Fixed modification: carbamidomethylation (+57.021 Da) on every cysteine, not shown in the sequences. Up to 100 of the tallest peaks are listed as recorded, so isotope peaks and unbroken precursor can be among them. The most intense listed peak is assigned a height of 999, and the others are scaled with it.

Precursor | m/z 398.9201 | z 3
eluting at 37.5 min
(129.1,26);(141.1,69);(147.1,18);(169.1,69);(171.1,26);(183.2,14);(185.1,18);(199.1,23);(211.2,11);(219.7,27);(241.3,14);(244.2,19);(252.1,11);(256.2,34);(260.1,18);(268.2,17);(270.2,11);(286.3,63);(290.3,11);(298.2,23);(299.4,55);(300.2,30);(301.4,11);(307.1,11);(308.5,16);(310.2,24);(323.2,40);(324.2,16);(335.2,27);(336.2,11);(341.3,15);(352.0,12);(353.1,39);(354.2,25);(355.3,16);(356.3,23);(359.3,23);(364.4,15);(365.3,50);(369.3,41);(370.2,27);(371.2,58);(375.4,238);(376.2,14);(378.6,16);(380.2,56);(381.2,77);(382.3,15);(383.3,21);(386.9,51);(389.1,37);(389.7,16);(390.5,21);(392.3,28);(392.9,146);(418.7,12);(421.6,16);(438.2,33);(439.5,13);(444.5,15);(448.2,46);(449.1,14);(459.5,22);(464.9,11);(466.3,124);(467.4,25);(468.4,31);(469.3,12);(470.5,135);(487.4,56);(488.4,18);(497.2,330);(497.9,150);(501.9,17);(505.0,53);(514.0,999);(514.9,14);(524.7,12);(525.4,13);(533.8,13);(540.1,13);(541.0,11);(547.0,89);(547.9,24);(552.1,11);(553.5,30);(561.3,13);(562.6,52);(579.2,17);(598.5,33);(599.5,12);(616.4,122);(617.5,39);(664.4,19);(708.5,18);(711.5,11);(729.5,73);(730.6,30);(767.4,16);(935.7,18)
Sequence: [+26.0157]-AASPIIEKVLK [probable]
PTMs: an acetaldehyde adduct on the N-terminus; Explained intensity: 45%; Protein match: Large ribosomal subunit protein uL22 (rplV, P42060); Protein positions: 42-52; Taxon: Bacillus subtilis; Measured neutral mass: 1193.738 Da; Residues whose order the peaks leave open: A1-A2, P4-I5, L10-K11
Peak identities: 141.1 -> a2; 169.1 -> b2; 256.2 -> b3; 335.2 -> b4-H2O; 359.3 -> y3; 365.3 -> y6^2+; 392.9 -> p-H2O^3+; 466.3 -> b5; 467.4 -> b5 M+1; 468.4 -> b9^2+; 470.5 -> y8^2+; 487.4 -> y4; 488.4 -> y4 M+1; 514.0 -> y9^2+; 598.5 -> y5-H2O; 599.5 -> y5-H2O M+1; 616.4 -> y5; 617.5 -> y5 M+1; 729.5 -> y6; 730.6 -> y6 M+1

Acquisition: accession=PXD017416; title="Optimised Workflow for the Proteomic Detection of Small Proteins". organism=Bacillus subtilis subsp. subtilis str. 168. Recorded for this sample: strain: 168 trp+; material: cells (intracellular proteins); extract: Arg-C digest; method: LTQ Orbitrap Elite, CID. Fragmented using CID. The fragment scans are low resolution (about ±0.5 m/z).